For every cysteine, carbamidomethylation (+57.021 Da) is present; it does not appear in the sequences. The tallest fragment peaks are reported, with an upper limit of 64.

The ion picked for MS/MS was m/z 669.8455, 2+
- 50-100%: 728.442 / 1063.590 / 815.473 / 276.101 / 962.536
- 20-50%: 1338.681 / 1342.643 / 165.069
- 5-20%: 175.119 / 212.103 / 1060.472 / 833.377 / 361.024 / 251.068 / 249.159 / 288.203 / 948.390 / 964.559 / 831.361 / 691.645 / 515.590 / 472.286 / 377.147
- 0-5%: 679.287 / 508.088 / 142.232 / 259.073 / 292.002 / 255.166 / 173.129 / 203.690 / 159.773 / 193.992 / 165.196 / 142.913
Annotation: 175.119: y1, 212.103: b2-CH4SO, 259.073: b2-NH3, 276.101: b2, 288.203: y2, 377.147: b3, 728.442: y7, 815.473: y8, 962.536: y9, 1063.590: y10, 1338.681: precursor
Call: M[Oxidation]QTFSPAGSKLR
Match confidence: 99%
Other candidates: nothing close
Modifications: oxidation on M1
Chemical formula: C57H95N17O18S
Error: +0.2 ppm
Bonds covered: 6 of 11
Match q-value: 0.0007
Protein's organism: Homo sapiens
Measured neutral mass: 1337.676 Da
Stretches of unproven order: M1-Q2, P6-K10

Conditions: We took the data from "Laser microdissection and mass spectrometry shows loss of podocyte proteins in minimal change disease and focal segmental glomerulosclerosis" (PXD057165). Sample source (organism): Homo sapiens. The sample: material: kidney glomeruli (laser-microdissected, FFPE biopsy); clinical group: primary focal segmental glomerulosclerosis. The protein sample was treated with trypsin for digestion. Source instrument: Q Exactive.